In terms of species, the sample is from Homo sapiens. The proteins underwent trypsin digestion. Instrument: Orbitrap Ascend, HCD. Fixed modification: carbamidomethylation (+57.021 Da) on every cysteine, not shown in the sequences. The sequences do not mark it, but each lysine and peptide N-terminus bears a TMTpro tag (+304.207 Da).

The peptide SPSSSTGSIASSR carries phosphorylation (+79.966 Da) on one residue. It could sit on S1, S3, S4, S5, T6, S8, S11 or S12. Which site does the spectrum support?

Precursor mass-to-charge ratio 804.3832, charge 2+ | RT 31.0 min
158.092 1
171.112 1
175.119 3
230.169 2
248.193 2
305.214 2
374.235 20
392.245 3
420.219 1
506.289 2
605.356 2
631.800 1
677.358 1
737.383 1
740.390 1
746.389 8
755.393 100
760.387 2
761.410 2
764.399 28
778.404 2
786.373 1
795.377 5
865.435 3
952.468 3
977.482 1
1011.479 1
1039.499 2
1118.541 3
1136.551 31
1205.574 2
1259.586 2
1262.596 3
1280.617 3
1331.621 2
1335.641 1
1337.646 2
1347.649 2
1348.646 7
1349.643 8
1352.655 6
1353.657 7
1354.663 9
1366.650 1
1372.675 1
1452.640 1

Localization to S1 is in line with y11 at 1039.499 and y12 at 1136.551; localization to S3 is not. Supporting ion data: y10 at 952.468, y11 at 1039.499 and y12 at 1136.551. Fit: S1, not S4. Take y9 at 865.435, y10 at 952.468 and y12 at 1136.551: this evidence fits S1 and not S5. Site: S1. Peptide: S(+79.97)PSSSTGSIASSR.

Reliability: near certain, 99%
Assigned peaks:
  158.092 y1-17
  175.119 y1
  305.214 tag ion
  420.219 y4
  677.358 y7
  755.393 precursor-98^2
  760.387 y8-18
  778.404 y8
  795.377 precursor-18^2
  865.435 y9
  952.468 y10
  977.482 b8-98
  1039.499 y11
  1118.541 y12-18
  1136.551 y12
  1259.586 b10